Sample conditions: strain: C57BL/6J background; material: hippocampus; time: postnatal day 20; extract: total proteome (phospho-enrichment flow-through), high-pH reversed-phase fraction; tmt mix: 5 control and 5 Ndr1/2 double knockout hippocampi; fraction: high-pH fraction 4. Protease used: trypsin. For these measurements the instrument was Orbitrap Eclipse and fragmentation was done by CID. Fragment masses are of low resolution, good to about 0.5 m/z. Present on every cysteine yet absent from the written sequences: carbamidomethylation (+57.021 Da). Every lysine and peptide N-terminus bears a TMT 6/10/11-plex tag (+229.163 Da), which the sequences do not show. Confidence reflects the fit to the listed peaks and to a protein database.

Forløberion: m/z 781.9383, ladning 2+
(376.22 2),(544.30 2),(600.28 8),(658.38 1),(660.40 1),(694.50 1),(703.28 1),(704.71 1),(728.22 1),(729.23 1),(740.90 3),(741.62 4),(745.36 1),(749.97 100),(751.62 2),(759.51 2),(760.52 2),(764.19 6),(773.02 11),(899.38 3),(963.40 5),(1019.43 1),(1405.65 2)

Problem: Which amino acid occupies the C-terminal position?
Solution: K, that is, lysine.

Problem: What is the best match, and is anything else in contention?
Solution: RVDM[+15.9949]ASNPAK [0.99]

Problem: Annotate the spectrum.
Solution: 376.22: y1, 544.30: y3, 600.28: b3, 658.38: y4, 773.02: p-H2O 2+, 963.40: y7, 1019.43: b7